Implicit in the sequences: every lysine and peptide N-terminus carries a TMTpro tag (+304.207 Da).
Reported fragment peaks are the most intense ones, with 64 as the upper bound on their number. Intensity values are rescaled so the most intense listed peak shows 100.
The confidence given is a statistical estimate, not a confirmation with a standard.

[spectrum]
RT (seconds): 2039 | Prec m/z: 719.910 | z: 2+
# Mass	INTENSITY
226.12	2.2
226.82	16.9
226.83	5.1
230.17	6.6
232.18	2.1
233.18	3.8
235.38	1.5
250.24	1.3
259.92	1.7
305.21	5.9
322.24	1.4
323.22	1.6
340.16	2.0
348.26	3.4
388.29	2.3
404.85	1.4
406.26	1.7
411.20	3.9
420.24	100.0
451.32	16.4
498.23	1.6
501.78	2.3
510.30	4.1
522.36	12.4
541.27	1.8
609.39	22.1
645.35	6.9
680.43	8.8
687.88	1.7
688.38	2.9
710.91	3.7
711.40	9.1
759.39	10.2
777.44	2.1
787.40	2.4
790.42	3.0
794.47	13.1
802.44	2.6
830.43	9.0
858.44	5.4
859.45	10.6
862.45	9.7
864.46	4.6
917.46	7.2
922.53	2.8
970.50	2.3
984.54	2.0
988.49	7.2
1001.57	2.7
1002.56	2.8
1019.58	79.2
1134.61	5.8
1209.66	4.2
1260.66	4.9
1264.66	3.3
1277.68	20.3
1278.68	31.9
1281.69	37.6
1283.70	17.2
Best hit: DPQNASAK, high, 99%
Mods: only the fixed ones | Monoisotopic mass: 1437.8073 Da | Share of listed intensity explained: 61% | Protein match: Uncharacterized protein (Bd2132, Q6ML85) | Residues: 130-137 | Taxon: Bdellovibrio bacteriovorus
Peak labels: {"b1+": 420.24, "y7+": 1019.58, "y3+": 609.39, "y1+": 451.32, "y5+": 794.47, "y2+": 522.36, "b4+": 759.39, "precursor-NH3++": 711.40, "b5+": 830.43, "y4+": 680.43, "b6+": 917.46, "b7+": 988.49, "b3+": 645.35, "whole tag": 305.21, "y7++": 510.30, "PQNA internal": 411.20, "precursor-H2O++": 710.91, "y7-NH3+": 1002.56, "y6+": 922.53, "y7-H2O+": 1001.57, "a5+": 802.44, "b7-H2O+": 970.50, "y7-NH3++": 501.78, "PQ internal": 226.12, "y5-NH3+": 777.44, "PQN internal": 340.16, "PQNAS internal": 498.23}

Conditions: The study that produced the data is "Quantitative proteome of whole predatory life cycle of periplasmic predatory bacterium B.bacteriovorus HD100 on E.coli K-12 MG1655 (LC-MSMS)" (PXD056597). The analysed material came from Bdellovibrio bacteriovorus HD100. Sample conditions: strain: HD100 and K-12 MG1655; material: cell pellet; genotype: wild type; medium: Ca/HEPES buffer. Digested with trypsin. What were the spectra measured on? Orbitrap Fusion Lumos.